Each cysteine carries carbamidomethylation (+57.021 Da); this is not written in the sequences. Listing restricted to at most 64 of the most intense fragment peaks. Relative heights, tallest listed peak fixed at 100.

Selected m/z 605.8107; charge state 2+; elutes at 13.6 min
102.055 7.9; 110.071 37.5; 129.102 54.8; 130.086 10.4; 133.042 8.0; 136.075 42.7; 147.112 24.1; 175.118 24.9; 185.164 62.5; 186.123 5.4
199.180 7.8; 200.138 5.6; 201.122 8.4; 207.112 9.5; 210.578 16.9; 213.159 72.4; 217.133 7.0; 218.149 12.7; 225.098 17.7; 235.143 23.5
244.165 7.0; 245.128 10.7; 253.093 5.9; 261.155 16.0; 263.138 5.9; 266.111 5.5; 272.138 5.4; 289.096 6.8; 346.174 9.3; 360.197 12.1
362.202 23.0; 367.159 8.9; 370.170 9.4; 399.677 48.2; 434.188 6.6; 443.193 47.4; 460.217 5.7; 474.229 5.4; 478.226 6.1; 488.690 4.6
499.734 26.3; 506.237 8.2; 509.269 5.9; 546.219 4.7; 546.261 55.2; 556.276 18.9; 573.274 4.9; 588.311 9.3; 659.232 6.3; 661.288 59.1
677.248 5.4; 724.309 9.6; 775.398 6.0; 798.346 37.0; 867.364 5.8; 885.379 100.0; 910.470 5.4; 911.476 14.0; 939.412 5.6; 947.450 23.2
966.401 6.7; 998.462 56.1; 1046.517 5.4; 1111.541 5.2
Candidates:
1) VLISHDGEQGR [confident, 99%]
Mods: none; Calculated monoisotopic mass: 1209.6102 Da; Mass error: -2.8 ppm; Intensity explained: 60%; Bond coverage: 8 of 10; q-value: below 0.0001; Residues the ladder does not order: G7-E8, Q9-G10
Peak identities:
885.379  y8
213.159  b2
185.164  a2
661.288  y6
998.462  y9
546.261  y5
399.677  y7++
443.193  y8++
110.071  H immonium
798.346  y7
499.734  y9++
175.118  y1
556.276  y10++
225.098  SH internal
360.197  y3
201.122  IS internal
102.055  E immonium
434.188  y8-H2O++
253.093  HD internal
867.364  y8-H2O
1111.541  y10

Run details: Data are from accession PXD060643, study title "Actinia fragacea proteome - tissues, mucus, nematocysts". The specimen is from Actinia fragacea. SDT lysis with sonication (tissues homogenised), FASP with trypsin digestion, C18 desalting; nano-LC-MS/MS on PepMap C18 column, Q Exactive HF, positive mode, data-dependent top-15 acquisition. Experimental condition: material: nematocysts; extract: SDT buffer protein extract, trypsin digest. Protease for the digest: trypsin. MS used: Q Exactive HF.